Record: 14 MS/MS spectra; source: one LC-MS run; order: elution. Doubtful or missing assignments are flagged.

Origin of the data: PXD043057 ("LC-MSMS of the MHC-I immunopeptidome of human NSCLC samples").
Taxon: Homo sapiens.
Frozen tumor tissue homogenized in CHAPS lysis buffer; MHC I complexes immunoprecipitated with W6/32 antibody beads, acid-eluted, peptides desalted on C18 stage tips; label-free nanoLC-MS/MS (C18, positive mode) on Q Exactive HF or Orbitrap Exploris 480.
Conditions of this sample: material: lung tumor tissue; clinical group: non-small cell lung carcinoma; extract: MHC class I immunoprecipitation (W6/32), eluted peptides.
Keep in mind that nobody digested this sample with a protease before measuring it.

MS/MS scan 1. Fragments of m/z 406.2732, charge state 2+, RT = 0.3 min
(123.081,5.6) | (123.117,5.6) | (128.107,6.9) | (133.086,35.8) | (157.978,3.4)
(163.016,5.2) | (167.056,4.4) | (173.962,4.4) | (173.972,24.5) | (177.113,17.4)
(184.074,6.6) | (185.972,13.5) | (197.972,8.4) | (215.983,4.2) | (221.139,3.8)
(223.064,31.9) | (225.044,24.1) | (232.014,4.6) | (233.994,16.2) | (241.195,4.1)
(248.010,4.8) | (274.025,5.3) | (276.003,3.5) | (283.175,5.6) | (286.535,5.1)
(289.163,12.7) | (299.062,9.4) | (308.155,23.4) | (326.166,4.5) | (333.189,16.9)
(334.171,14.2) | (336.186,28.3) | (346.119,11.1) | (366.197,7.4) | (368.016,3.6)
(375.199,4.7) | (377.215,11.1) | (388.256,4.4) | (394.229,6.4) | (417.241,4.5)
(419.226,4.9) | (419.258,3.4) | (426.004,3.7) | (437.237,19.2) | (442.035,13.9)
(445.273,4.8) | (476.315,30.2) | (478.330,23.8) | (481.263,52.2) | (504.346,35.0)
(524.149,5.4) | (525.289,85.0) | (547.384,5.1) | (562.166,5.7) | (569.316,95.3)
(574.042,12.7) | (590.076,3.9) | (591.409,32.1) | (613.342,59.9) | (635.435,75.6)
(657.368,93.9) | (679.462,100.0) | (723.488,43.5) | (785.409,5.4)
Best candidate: no confident match
Precursor neutral mass: 810.532 Da

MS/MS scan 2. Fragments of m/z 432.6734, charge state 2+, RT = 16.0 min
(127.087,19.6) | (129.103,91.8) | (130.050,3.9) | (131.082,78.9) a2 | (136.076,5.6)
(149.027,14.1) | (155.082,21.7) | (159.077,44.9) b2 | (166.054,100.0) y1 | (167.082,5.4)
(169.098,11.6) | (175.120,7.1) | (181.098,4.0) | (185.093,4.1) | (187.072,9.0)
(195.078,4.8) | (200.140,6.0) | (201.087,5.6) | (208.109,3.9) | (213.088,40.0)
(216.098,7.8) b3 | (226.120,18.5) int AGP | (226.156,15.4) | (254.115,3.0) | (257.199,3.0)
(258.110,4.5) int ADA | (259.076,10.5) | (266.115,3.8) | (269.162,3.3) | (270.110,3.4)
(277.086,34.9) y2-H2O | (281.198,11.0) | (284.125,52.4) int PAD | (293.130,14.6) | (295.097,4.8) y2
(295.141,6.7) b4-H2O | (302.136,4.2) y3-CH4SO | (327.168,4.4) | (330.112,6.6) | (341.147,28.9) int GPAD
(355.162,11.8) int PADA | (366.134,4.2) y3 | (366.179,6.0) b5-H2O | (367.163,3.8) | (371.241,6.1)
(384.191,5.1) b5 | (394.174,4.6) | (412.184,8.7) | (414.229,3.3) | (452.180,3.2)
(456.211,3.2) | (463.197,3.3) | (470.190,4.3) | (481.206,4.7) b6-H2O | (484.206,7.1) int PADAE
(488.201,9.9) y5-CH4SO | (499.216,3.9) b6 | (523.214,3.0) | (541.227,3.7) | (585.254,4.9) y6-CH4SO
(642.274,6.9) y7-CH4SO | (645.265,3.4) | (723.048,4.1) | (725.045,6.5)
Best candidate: SAGPADAEM[+15.9949] - secure
Modified residues: oxidation on M9
Molecular formula: C33H53N9O16S
Precursor mass error: -1.0 ppm
Intensity explained: 53%
Precursor neutral mass: 863.332 Da

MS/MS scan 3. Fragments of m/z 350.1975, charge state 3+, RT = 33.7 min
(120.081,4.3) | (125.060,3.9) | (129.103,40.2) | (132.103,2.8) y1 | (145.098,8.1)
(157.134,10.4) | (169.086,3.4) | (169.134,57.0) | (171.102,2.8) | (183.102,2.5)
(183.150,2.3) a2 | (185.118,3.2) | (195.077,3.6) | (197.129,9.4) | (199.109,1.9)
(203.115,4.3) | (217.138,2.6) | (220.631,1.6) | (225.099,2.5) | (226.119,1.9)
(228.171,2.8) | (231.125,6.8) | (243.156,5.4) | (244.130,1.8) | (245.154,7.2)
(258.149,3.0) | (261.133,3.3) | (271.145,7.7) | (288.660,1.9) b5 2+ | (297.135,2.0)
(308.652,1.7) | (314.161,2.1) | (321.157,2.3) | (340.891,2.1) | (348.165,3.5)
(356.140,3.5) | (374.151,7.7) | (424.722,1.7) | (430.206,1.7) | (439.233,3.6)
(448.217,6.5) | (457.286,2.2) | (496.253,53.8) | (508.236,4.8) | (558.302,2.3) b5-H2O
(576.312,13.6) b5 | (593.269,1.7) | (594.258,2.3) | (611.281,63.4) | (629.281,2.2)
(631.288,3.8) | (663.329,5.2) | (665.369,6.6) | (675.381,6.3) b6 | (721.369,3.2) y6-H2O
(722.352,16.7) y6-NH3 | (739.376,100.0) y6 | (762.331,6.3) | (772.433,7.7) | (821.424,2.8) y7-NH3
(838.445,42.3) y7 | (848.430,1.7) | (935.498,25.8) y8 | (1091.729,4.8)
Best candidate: LPVEHVNQL - secure
Modified residues: none
Molecular formula: C47H77N13O14
Precursor mass error: -0.6 ppm
Intensity explained: 35%
Precursor neutral mass: 1047.571 Da

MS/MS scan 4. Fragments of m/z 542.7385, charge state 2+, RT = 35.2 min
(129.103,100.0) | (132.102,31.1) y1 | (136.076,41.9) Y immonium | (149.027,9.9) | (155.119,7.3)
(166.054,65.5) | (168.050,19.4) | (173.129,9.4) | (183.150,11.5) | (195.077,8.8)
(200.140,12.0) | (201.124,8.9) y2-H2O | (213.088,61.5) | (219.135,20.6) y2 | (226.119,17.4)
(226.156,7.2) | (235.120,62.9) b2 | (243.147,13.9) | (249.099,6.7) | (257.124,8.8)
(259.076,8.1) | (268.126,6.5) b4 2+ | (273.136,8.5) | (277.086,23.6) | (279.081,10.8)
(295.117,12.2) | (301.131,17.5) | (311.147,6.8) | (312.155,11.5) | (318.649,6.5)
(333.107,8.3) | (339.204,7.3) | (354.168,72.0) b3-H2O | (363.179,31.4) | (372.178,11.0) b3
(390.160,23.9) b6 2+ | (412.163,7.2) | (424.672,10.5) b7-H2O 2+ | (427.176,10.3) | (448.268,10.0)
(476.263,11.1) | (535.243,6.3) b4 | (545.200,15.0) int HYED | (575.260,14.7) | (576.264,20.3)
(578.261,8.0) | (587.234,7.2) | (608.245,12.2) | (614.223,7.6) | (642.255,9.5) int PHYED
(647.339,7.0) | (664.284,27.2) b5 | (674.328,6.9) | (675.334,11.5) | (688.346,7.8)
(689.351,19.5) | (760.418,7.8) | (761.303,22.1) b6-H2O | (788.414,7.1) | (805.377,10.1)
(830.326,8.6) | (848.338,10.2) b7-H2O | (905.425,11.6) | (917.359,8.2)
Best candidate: HPHYEDSSL - secure
Modified residues: none
Molecular formula: C47H65N13O17
Precursor mass error: +0.3 ppm
Intensity explained: 34%
Precursor neutral mass: 1083.462 Da

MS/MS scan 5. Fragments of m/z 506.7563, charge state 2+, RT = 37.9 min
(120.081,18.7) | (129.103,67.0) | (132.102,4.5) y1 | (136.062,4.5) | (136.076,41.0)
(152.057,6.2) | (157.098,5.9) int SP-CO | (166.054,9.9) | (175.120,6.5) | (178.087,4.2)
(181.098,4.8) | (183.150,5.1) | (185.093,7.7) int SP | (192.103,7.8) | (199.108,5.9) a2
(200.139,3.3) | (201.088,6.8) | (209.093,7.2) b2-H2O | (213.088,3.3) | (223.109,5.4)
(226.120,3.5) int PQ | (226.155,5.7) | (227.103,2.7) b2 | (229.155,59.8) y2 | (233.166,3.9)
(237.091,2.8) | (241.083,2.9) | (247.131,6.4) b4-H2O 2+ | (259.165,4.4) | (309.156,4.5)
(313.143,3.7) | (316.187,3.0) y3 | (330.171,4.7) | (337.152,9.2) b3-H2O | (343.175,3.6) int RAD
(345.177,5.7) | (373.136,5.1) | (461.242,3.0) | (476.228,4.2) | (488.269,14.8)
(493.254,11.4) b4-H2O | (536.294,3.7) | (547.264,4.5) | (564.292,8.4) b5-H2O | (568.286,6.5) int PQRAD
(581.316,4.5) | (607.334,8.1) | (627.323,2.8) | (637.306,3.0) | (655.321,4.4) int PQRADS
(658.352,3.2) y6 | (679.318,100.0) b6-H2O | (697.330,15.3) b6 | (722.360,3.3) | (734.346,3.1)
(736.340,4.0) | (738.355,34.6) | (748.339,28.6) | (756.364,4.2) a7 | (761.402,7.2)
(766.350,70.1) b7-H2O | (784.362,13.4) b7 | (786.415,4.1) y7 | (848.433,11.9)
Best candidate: EPQRADSPL - secure
Modified residues: none
Molecular formula: C42H69N13O16
Precursor mass error: -0.5 ppm
Intensity explained: 49%
Precursor neutral mass: 1011.498 Da

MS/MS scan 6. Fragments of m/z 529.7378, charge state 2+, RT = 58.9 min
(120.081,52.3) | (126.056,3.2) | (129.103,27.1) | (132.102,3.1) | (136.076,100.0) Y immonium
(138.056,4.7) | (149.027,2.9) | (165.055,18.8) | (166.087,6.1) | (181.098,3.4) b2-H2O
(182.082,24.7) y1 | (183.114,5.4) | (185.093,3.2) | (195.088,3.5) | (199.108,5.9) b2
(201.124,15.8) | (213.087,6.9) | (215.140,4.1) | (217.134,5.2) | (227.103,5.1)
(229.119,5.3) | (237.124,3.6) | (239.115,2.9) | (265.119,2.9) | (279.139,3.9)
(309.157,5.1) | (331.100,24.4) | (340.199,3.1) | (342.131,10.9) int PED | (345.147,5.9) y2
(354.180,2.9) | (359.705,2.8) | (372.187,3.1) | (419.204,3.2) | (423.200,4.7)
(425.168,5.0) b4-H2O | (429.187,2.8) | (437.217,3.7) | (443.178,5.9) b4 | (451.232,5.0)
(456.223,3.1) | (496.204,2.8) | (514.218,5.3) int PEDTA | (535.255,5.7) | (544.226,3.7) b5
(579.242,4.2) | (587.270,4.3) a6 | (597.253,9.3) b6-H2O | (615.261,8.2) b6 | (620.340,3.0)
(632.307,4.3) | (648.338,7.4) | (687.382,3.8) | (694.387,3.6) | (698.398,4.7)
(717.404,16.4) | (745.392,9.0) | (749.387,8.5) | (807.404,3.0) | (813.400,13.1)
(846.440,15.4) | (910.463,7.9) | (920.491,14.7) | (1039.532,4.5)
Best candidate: TPEDTAVYY - secure
Modified residues: none
Molecular formula: C48H67N9O18
Precursor mass error: +0.6 ppm
Intensity explained: 34%
Precursor neutral mass: 1057.461 Da

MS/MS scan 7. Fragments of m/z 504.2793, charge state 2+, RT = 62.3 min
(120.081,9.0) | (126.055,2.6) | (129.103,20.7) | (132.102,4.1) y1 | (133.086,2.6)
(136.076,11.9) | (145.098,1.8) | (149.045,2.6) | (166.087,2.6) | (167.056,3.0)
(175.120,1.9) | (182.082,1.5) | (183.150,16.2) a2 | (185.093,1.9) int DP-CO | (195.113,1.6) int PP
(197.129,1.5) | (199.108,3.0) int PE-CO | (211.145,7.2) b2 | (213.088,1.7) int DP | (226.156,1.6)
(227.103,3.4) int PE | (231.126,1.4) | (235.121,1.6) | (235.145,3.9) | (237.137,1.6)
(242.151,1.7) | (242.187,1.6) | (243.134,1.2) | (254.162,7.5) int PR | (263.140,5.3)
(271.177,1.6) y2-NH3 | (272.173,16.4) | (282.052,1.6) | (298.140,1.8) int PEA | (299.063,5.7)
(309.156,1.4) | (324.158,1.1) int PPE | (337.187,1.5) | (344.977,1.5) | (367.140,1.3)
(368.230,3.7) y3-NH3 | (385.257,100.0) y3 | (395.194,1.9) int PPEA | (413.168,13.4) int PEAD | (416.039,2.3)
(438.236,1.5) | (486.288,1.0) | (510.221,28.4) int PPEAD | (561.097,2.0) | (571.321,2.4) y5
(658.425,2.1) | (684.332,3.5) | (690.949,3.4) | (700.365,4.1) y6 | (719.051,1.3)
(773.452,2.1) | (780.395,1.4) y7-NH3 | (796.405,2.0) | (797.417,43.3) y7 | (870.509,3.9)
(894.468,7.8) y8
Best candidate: LPPEADPRL - secure
Modified residues: none
Molecular formula: C45H74N12O14
Precursor mass error: -0.7 ppm
Intensity explained: 65%
Precursor neutral mass: 1006.544 Da

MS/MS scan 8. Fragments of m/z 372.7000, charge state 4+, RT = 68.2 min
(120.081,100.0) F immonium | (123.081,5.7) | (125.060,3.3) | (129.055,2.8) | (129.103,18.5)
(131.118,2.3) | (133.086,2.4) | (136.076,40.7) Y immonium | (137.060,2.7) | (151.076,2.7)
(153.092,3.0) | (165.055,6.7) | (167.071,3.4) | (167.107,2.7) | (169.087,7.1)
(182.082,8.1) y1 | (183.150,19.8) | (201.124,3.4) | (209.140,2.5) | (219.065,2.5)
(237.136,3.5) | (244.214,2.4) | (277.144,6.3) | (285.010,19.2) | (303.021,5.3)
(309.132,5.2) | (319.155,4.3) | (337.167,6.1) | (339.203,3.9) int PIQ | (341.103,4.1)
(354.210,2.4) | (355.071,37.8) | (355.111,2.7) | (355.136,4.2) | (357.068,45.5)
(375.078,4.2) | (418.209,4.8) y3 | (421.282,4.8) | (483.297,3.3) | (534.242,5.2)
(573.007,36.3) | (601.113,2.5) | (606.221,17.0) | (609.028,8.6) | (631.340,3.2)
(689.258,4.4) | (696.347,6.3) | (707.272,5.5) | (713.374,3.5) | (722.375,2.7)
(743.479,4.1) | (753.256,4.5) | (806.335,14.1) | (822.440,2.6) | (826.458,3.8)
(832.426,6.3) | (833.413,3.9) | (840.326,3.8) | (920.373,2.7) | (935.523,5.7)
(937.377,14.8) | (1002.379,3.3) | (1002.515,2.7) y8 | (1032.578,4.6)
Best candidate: FPIQAKTFHHVY - probable
Modified residues: none
Molecular formula: C73H102N18O16
Precursor mass error: -0.8 ppm
Intensity explained: 28%
Precursor neutral mass: 1486.771 Da

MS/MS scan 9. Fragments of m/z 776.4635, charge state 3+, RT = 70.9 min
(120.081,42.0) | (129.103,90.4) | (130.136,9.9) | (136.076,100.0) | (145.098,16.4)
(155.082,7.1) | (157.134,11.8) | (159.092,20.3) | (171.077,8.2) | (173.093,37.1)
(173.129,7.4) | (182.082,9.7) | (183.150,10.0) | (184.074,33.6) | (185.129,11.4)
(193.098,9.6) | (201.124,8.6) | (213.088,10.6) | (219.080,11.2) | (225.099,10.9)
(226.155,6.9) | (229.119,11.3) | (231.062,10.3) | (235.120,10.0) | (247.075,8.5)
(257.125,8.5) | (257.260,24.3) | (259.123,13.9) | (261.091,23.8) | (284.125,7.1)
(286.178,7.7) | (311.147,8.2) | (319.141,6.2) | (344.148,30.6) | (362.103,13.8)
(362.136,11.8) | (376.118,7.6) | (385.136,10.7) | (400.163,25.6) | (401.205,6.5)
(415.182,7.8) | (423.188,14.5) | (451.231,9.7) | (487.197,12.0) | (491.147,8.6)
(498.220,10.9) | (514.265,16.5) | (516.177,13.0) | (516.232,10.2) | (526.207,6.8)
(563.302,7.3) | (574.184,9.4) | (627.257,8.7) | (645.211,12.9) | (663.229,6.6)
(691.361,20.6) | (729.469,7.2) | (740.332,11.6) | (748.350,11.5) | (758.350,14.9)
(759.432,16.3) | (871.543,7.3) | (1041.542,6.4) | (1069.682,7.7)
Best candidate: unassigned
Precursor neutral mass: 2326.369 Da

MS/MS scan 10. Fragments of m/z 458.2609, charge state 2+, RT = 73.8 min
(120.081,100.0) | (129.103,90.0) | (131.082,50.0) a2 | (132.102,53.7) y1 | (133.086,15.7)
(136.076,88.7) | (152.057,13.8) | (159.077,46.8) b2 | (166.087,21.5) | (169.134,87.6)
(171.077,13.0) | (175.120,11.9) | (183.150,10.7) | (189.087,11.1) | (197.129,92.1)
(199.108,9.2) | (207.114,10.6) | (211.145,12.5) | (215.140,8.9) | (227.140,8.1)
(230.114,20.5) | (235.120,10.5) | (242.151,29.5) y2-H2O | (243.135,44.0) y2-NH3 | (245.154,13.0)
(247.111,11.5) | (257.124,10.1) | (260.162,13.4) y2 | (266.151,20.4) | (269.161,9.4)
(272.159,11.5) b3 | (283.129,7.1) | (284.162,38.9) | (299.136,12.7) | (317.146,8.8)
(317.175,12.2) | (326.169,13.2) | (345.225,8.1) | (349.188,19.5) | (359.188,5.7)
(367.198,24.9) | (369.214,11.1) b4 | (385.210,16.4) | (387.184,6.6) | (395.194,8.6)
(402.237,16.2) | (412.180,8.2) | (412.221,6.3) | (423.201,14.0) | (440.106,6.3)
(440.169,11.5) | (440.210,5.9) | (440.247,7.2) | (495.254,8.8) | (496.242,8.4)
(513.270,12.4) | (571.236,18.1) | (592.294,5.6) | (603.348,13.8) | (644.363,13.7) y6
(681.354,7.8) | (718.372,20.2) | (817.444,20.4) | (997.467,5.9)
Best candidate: SAIPVSTQL - secure
Modified residues: none
Molecular formula: C40H70N10O14
Precursor mass error: -0.1 ppm
Intensity explained: 20%
Precursor neutral mass: 914.507 Da

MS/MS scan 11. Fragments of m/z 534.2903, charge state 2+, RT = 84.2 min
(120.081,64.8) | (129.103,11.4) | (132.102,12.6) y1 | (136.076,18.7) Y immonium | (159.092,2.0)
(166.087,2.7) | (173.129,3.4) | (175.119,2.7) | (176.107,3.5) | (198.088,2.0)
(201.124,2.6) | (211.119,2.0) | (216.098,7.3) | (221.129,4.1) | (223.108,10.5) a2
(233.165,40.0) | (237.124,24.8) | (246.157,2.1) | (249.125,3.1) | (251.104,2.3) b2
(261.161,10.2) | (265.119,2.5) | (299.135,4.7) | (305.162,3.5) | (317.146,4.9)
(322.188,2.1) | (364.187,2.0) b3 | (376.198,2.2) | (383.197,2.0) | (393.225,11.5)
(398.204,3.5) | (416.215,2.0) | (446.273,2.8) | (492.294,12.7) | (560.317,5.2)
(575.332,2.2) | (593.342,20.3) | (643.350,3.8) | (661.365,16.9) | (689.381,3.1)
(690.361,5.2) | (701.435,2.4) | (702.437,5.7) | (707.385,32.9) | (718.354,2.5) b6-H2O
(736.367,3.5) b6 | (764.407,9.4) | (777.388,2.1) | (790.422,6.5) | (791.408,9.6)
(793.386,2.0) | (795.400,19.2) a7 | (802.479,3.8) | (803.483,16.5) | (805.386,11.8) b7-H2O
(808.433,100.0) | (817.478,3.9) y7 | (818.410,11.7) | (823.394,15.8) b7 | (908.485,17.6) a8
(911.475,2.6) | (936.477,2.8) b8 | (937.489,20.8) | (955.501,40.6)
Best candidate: SYLRESSLL - probable
Modified residues: none
Molecular formula: C47H78N12O16
Precursor mass error: +0.2 ppm
Intensity explained: 18%
Precursor neutral mass: 1066.566 Da
Likely co-fragmented peptide: IFTNTVARF, 2+, precursor 534.80. Ions: 166.087 (y1) | 261.161 (b2) | 322.188 (y2) | 393.225 (y3) | 492.294 (y4) | 593.342 (y5) | 707.385 (y6) | 808.433 (y7) | 955.501 (y8)

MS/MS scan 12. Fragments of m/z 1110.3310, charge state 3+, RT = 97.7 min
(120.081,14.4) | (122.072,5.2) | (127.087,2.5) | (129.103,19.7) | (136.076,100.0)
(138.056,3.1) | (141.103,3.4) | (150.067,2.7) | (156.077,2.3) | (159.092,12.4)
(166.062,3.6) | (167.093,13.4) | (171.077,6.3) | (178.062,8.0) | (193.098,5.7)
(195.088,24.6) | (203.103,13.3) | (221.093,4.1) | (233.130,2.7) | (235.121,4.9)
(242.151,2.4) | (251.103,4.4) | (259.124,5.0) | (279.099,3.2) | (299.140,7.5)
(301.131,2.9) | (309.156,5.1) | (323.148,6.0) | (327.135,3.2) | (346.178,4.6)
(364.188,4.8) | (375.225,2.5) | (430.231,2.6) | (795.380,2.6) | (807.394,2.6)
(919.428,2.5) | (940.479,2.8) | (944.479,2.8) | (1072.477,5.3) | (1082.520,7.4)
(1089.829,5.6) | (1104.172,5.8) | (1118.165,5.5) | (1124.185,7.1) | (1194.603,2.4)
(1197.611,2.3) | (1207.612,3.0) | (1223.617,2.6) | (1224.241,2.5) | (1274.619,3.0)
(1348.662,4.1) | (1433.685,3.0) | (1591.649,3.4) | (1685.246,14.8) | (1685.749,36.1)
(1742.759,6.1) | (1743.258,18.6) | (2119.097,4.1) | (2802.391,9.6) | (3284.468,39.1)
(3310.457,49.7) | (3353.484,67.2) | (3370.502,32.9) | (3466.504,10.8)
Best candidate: no reliable match
Precursor neutral mass: 3327.971 Da

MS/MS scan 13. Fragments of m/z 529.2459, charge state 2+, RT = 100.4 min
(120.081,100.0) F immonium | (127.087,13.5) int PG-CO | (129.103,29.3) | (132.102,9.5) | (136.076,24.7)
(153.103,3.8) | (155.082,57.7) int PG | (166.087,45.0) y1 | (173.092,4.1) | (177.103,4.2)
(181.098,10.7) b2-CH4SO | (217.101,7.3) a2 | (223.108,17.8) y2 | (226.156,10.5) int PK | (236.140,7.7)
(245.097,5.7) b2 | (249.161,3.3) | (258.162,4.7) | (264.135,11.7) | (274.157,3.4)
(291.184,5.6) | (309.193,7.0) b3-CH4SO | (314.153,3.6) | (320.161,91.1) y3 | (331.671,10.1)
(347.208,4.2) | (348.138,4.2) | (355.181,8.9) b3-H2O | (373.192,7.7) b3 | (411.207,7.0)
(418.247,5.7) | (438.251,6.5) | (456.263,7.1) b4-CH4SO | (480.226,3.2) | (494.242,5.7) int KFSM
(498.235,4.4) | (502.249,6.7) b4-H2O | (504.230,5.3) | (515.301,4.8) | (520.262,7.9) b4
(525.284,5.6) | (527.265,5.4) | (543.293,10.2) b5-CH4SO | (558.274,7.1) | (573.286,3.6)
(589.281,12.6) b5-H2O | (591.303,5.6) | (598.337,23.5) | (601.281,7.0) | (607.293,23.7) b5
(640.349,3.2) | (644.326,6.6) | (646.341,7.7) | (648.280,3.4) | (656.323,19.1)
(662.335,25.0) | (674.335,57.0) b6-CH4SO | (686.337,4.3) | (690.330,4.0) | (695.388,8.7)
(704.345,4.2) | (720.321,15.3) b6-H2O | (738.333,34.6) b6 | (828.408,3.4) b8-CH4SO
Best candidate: M[+15.9949]PKFSMPGF - secure
Modified residues: oxidation on M1
Molecular formula: C49H72N10O12S2
Precursor mass error: -0.0 ppm
Intensity explained: 64%
Precursor neutral mass: 1056.477 Da

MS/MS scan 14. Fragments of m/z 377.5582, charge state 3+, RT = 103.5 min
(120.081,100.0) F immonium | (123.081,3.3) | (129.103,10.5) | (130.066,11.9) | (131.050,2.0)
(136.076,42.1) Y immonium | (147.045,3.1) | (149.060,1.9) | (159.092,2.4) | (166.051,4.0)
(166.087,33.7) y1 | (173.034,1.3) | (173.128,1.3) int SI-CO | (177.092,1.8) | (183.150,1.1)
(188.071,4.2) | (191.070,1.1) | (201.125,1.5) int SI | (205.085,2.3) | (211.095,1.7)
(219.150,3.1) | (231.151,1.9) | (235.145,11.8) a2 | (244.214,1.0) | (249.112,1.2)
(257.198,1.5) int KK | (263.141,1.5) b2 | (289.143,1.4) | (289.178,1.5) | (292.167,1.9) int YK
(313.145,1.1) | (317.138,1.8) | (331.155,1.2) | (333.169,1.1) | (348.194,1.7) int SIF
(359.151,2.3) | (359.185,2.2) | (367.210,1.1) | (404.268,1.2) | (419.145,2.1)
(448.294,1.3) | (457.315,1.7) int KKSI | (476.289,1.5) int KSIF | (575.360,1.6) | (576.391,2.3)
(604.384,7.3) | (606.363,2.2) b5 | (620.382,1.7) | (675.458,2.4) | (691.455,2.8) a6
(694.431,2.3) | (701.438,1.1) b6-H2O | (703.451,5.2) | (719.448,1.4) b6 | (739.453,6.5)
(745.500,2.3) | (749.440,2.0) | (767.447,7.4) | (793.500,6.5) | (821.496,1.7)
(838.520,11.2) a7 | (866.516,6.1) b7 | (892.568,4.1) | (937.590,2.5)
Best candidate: VYKKSIFVF - probable
Modified residues: none
Molecular formula: C58H87N11O12
Precursor mass error: -0.7 ppm
Intensity explained: 63%
Precursor neutral mass: 1129.653 Da